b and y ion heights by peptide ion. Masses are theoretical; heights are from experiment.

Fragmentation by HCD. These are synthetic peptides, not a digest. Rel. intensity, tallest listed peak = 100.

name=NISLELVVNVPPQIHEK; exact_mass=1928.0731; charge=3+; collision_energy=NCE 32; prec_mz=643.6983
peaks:
(147.113,5) [y1],(228.134,18) [b2],(276.155,2) [y2],(315.166,4) [b3],(376.208,2) [y6^2],
(413.214,7) [y3],(424.735,29) [y7^2],(526.298,4) [y4],(557.293,4) [b5],(654.357,4) [y5],
(670.377,6) [b6],(751.410,16) [y6],(769.445,7) [b7],(848.462,100) [y7],(851.480,6) [y15^2],
(947.531,10) [y8],(982.557,2) [b9],(1061.574,14) [y9],(1160.642,16) [y10],(1259.711,5) [y11]

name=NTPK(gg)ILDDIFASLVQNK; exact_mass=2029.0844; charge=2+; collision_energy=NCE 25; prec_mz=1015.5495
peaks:
(261.156,2) [y2],(389.214,4) [y3],(488.283,3) [y4],(555.289,2) [b4],(601.367,2) [y5],
(668.373,4) [b5],(688.399,5) [y6],(759.436,3) [y7],(781.457,2) [b6],(896.484,2) [b7],
(906.504,6) [y8],(908.004,100) [y15^2],(958.528,10) [y16^2],(1019.588,2) [y9],(1124.595,2) [b9],
(1134.615,3) [y10],(1249.642,6) [y11],(1271.663,2) [b10],(1342.700,1) [b11],(1362.726,10) [y12],
(1475.810,6) [y13],(1542.816,1) [b13],(1641.885,1) [b14],(1815.001,1) [y15]

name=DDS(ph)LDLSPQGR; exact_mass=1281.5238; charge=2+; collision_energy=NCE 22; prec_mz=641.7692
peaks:
(175.119,6) [y1],(231.061,8) [b2],(232.140,10) [y2],(398.060,7) [b3],(457.252,89) [y4],
(544.284,100) [y5],(626.171,39) [b5],(657.368,47) [y6],(739.255,8) [b6],(772.395,62) [y7],
(826.287,12) [b7],(885.479,7) [y8]

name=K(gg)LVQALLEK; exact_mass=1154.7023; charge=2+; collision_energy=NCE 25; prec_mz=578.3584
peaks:
(147.113,18) [y1],(276.155,16) [y2],(356.229,36) [b2],(389.239,13) [y3],(455.298,29) [b3],
(502.324,5) [y4],(573.361,14) [y5],(583.356,6) [b4],(654.393,6) [b5],(701.419,37) [y6],
(767.477,15) [b6],(800.488,100) [y7],(880.561,16) [b7],(913.572,14) [y8],(1009.604,16) [b8]

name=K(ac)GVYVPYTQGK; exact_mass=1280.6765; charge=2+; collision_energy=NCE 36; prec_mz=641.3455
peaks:
(147.113,3) [y1],(204.134,12) [y2],(228.134,52) [b2],(327.203,91) [b3],(332.193,13) [y3],
(347.182,1) [y6^2],(433.241,35) [y4],(589.334,3) [b5],(596.304,8) [y5],(693.357,100) [y6],
(792.425,14) [y7],(955.488,9) [y8],(1054.557,2) [y9],(1111.578,3) [y10]

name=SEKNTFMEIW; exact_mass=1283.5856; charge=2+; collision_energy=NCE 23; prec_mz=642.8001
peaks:
(205.097,100) [y1],(217.082,7) [b2],(318.181,38) [y2],(345.177,2) [b3],(419.692,3) [b7^2],
(447.224,6) [y3],(459.220,3) [b4],(484.213,43) [b8^2],(540.755,14) [b9^2],(560.267,6) [b5],
(578.264,7) [y4],(707.336,13) [b6],(725.333,2) [y5],(838.376,17) [b7],(940.423,1) [y7],
(967.419,87) [b8],(1068.518,7) [y8],(1080.503,95) [b9]

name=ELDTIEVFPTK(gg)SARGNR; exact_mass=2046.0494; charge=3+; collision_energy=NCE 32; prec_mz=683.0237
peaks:
(175.119,7) [y1],(243.134,10) [b2],(358.161,3) [b3],(459.209,6) [b4],(550.800,25) [y9^2],
(624.334,37) [y10^2],(660.354,3) [y6],(673.868,40) [y11^2],(738.389,100) [y12^2],(794.931,36) [y13^2],
(845.455,23) [y14^2],(902.969,38) [y15^2],(1100.592,3) [y9]

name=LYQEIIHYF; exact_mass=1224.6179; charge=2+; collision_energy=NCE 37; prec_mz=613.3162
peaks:
(166.086,17) [y1],(277.155,23) [b2],(329.150,23) [y2],(405.213,14) [b3],(466.208,100) [y3],
(534.256,19) [b4],(579.293,28) [y4],(692.377,12) [y5],(821.419,8) [y6],(949.478,12) [y7]

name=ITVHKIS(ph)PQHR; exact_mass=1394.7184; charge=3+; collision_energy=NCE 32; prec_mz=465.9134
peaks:
(175.119,57) [y1],(215.139,38) [b2],(269.148,27) [y4^2],(312.178,27) [y2],(440.236,11) [y3],
(451.266,8) [b4],(473.237,19) [y7^2],(537.289,100) [y4],(541.766,90) [y8^2],(579.361,14) [b5],
(591.301,22) [y9^2],(641.824,27) [y10^2],(704.288,13) [y5],(817.372,22) [y6],(945.467,25) [y7]

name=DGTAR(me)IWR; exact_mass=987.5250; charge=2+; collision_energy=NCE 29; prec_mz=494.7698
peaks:
(175.119,11) [y1],(274.103,1) [b3],(361.198,3) [y2],(437.256,100) [y7^2],(474.282,5) [y3],
(515.257,2) [b5],(628.341,4) [b6],(814.421,8) [b7]

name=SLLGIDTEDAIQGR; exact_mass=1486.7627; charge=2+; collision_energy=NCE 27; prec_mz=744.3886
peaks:
(175.119,2) [y1],(201.123,60) [b2],(232.140,16) [y2],(314.207,18) [b3],(360.199,22) [y3],
(371.229,43) [b4],(473.283,10) [y4],(484.313,12) [b5],(544.320,14) [y5],(559.278,4) [y10^2],
(587.789,3) [y11^2],(599.340,4) [b6],(644.331,38) [y12^2],(659.347,20) [y6],(700.388,2) [b7],
(700.873,1) [y13^2],(788.390,18) [y7],(889.437,30) [y8],(944.457,1) [b9],(1004.464,100) [y9],
(1015.494,2) [b10],(1117.548,16) [y10],(1128.578,1) [b11],(1174.570,59) [y11],(1287.654,12) [y12]

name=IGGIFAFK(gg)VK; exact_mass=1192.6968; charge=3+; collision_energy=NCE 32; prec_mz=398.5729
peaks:
(147.113,30) [y1],(171.113,19) [b2],(228.134,80) [b3],(246.181,51) [y2],(341.218,22) [b4],
(427.250,1) [y6^2],(483.792,1) [y7^2],(488.319,98) [y3],(559.324,3) [b6],(635.388,100) [y4],
(706.425,67) [y5],(853.493,41) [y6],(966.577,5) [y7],(1023.599,2) [y8]

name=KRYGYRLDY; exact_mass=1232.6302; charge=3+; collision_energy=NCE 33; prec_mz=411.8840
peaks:
(182.081,100) [y1],(297.108,9) [y2],(412.730,17) [b6^2],(469.272,9) [b7^2],(526.785,41) [b8^2],
(553.275,32) [y8^2],(566.293,18) [y4],(668.352,15) [b5],(729.357,8) [y5],(786.378,15) [y6],
(949.441,6) [y7]

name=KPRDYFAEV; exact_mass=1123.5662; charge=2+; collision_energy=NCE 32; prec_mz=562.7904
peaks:
(118.086,31) [y1],(247.129,9) [y2],(318.166,4) [y3],(330.677,2) [b5^2],(382.256,4) [b3],
(404.211,26) [b6^2],(439.730,72) [b7^2],(497.283,13) [b4],(504.251,83) [b8^2],(660.346,13) [b5],
(807.415,46) [b6],(878.452,100) [b7],(899.426,4) [y7],(996.479,42) [y8],(1007.495,61) [b8]